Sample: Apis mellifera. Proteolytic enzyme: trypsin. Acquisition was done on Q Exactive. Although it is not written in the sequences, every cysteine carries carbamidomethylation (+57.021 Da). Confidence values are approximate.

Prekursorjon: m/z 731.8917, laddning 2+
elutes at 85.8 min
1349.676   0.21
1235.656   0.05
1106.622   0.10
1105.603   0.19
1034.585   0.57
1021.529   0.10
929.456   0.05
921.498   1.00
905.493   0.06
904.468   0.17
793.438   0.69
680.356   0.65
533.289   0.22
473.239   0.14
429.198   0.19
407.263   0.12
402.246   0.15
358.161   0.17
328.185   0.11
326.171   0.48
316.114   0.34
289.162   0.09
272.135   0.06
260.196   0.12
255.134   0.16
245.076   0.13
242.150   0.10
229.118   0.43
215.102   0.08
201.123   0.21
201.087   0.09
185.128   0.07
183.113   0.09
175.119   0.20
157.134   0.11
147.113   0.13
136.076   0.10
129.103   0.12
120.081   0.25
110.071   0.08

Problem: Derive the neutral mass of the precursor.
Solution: Computed: 1461.769 Da. Method: (m/z − 1.00728) × 2.

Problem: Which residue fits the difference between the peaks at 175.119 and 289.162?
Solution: The separation is 114.043, consistent with asparagine (N) at residue mass 114.043.

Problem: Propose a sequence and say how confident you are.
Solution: LDEALQLFMLNR
Confidence: 0.99
Runners-up: n/a

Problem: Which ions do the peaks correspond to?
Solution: 175.119 = y1+ +R, 289.162 = y2+ +N, 402.246 = y3+ +L, 533.289 = y4+ +M, 680.356 = y5+ +F, 793.438 = y6+ +L, 921.498 = y7+ +Q, 1034.585 = y8+ +L, 229.118 = b2+ +LD, 358.161 = b3+ +E, 429.198 = b4+ +A, 272.135 = y2-NH3+, 904.468 = y7-NH3+, 201.123 = a2+, 157.134 = AL-CO internal, 185.128 = AL internal, 201.087 = EA internal, 242.150 = LQ internal, 245.076 = DE internal, 316.114 = DEA internal, 120.081 = imm(F)

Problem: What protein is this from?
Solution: Spectrin beta chain (LOC411744, A0A7M7GUT9), residues 1693 to 1704 (not unique: other genes encoding it, 1).

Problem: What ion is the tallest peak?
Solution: That's y7+ at m/z 921.498, in other words the last 7 residues (QLFMLNR), charge 1+.

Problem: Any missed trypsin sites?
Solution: There are none.

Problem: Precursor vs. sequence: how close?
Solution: The error is +2.6 ppm, given a calculated m/z of 731.8898.